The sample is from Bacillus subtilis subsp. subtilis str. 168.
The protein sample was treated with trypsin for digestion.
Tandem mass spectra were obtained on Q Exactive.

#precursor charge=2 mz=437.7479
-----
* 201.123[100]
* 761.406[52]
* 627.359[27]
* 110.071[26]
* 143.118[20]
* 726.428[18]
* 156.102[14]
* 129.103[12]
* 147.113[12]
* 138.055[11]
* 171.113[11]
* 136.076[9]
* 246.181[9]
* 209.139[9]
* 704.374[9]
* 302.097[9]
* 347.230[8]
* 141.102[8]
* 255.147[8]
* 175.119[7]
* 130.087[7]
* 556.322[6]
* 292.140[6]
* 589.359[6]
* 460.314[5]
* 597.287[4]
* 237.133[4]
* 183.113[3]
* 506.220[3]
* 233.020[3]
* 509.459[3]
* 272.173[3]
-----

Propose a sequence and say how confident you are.
IGDEITVK (very high)

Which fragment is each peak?
ion	m/z
y7	761.406
a2	143.118
y1-H2O	129.103
y1	147.113
b2	171.113
y2	246.181
GDE internal	302.097
y3	347.230
y1-NH3	130.087
y5	589.359
y4	460.314

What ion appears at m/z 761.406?
m/z 761.406 is due to y7, that is, the last 7 residues (GDEITVK), charge 1+.

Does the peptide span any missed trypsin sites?
There are none.

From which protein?
Ribonuclease R (rnr, O32231), residues 685 to 692.